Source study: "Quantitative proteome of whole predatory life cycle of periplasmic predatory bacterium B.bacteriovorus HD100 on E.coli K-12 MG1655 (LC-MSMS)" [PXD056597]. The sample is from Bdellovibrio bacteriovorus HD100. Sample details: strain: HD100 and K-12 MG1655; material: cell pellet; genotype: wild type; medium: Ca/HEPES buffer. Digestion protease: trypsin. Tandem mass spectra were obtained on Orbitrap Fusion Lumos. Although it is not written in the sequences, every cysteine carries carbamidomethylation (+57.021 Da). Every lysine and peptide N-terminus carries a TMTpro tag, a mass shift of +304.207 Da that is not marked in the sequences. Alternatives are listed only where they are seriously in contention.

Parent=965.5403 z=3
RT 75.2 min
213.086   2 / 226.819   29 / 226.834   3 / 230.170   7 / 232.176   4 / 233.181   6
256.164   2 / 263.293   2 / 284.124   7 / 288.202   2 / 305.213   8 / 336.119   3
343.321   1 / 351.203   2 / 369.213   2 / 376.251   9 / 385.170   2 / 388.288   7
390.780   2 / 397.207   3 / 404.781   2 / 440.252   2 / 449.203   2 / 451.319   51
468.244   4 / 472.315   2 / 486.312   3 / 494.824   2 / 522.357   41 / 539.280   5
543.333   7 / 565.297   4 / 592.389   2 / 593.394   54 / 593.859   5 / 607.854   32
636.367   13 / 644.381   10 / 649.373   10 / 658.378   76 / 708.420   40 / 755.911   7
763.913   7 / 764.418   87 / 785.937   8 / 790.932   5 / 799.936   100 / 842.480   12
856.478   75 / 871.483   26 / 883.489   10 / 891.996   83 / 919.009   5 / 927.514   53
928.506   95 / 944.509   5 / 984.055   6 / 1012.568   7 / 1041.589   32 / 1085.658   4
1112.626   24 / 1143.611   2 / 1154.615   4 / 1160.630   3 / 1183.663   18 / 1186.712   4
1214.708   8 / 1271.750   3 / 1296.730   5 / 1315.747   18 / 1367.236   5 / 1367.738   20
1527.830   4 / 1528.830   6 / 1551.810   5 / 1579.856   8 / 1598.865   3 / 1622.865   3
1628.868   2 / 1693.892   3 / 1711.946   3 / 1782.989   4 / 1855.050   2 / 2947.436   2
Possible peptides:
  AKYNETPDALAALGYDAAK: 0.99
Modifications: only the fixed ones
Molecular formula: C112[13C]21H211N25[15N]6O39
Precursor error: -0.6 ppm
Intensity explained: 84%
Cleavages seen: 17 of 18
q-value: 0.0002
Protein: Branched-chain amino acid ABC transporter, amino acid-binding protein (Bd3385, Q6MHZ9)
Protein positions: 291-309
Taxon: Bdellovibrio bacteriovorus
Order not fixed by the main ion series: P7-D8
Annotated peaks:
mz,ion
451.319,y(1)
522.357,y(2)
593.394,y(3)
708.420,y(4)
871.483,y(5)
928.506,y(6)
1041.589,y(7)
1112.626,y(8)
1183.663,y(9)
1579.856,y(13)
376.251,b(1)
404.781,b(2)^2
486.312,b(3)^2
1085.658,b(4)
543.333,b(4)^2
1214.708,b(5)
607.854,b(5)^2
1315.747,b(6)
658.378,b(6)^2
1527.830,b(8)
764.418,b(8)^2
1598.865,b(9)
799.936,b(9)^2
1711.946,b(10)
856.478,b(10)^2
1782.989,b(11)
891.996,b(11)^2
927.514,b(12)^2
984.055,b(13)^2
1012.568,b(14)^2
649.373,b(6)-18^2
755.911,b(8)-17^2
790.932,b(9)-18^2
883.489,b(11)-17^2
919.009,b(12)-17^2
1186.712,a(5)
213.086,internal PD
256.164,internal ALA
284.124,internal PDA
336.119,internal GYD
385.170,internal TPDA
397.207,internal PDAL
449.203,internal LGYD
468.244,internal PDALA
539.280,internal PDALAA
305.213,whole tag
1528.830,b(8) 13C